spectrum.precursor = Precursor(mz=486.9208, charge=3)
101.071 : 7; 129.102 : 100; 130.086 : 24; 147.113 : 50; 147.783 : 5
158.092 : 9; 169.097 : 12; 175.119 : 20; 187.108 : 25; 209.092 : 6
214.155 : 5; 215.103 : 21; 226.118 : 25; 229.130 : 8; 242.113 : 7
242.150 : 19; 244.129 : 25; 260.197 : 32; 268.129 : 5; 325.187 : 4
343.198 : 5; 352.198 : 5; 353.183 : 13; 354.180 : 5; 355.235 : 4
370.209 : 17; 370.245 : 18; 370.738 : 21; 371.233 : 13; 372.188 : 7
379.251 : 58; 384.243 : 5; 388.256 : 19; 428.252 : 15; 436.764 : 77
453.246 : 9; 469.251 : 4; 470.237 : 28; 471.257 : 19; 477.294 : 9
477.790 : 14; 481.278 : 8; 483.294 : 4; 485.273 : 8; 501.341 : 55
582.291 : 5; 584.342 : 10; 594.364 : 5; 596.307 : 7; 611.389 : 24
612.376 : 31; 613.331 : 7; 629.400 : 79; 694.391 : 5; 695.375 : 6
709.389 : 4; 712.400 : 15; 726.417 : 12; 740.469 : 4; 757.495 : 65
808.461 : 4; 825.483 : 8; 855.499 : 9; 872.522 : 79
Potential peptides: no reliable match

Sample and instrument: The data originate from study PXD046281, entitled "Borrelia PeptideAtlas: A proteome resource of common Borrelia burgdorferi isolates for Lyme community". The specimen is from Borreliella burgdorferi. Recorded for this sample: run type: fraction series; strain: B31-5A4; extract: total proteome, high pH reversed-phase fractionation; fraction: fraction 2.